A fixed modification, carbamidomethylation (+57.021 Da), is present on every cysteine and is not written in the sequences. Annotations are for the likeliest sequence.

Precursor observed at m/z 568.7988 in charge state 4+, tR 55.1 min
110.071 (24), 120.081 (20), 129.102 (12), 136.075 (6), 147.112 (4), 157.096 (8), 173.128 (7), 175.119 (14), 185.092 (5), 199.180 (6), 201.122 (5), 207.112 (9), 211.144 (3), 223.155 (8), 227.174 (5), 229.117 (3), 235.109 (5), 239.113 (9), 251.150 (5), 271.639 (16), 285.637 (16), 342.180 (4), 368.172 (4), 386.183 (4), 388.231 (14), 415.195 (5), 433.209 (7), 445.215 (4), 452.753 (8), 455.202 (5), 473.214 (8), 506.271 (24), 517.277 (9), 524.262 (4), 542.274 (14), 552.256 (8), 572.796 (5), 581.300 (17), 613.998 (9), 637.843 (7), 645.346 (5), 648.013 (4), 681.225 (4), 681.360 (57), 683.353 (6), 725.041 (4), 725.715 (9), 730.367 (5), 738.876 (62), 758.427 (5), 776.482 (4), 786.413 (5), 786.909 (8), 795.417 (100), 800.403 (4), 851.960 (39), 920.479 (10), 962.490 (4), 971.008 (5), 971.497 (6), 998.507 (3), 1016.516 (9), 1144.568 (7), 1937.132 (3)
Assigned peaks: 175.119 is y1, 506.271 is y4, 388.231 is y6++, 452.753 is y7++, 517.277 is y8++, 581.300 is y9++, 637.843 is y10++, 681.360 is y11++, 738.876 is y12++, 795.417 is y13++, 851.960 is y14++, 920.479 is y15++, 613.998 is y15+++, 971.008 is y16++, 725.715 is y18+++, 185.092 is b2, 433.209 is b4, 285.637 is b5++, 683.353 is b6, 342.180 is b6++, 998.507 is b9, 645.346 is y5-NH3, 758.427 is y6-NH3, 1016.516 is y8-NH3, 1144.568 is y9-NH3, 572.796 is y9-NH3++, 730.367 is y12-NH3++, 786.413 is y13-H2O++, 786.909 is y13-NH3++, 962.490 is y16-NH3++, 415.195 is b4-H2O, 552.256 is b5-H2O, 157.096 is a2, 173.128 is int. SI-CO, 199.180 is int. IL-CO, 201.122 is int. SI, 207.112 is int. SF-CO, 223.155 is int. HI-CO, 227.174 is int. IL, 229.117 is int. LD, 235.109 is int. SF, 239.113 is int. TH, 251.150 is int. HI, 368.172 is int. FTH-H2O, 386.183 is int. FTH, 473.214 is int. SFTH, 110.071 is imm H, 120.081 is imm F
Assignment: PSFTHILDSIQEELRPSFR
Match confidence: very high
Formula: C102H158N28O31
Monoisotopic mass: 2271.1648 Da
Precursor mass error: +0.6 ppm
Precursor neutral mass: 2271.166 Da

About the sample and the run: Conditions of this sample: run type: standard. Fragmentation technique: HCD. The sample consists of synthetic peptides.